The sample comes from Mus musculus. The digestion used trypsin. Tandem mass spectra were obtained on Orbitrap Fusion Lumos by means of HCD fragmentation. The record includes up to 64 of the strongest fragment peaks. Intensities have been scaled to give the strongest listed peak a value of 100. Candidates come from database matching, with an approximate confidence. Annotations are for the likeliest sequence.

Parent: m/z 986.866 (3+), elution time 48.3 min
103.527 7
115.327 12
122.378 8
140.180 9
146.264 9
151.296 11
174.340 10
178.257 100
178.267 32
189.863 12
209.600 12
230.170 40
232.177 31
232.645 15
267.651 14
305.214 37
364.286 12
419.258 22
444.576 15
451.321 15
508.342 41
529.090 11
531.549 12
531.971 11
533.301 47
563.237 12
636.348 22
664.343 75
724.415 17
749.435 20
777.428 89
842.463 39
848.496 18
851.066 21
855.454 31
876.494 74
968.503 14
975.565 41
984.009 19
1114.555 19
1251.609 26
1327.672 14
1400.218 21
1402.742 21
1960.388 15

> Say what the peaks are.
  777.428 b_4
  664.343 b_3
  876.494 b_5
  533.301 b_2
  975.565 b_6
  508.342 y_2
  842.463 y_9 2+
  305.214 whole tag
  855.454 y_5
  1251.609 y_8
  419.258 b_1
  636.348 a_3
  749.435 a_4
  1114.555 y_7
  984.009 y_12-NH3 2+
  848.496 a_5
  724.415 y_4
  451.321 y_1

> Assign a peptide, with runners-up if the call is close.
#1 (tmtpro)-NNMIVVQGDK(tmtpro)HQMMSEGK(tmtpro) 99%

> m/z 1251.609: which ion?
The signal at m/z 1251.609 is annotated y_8: the last 8 residues (HQMMSEGK), charge 1+.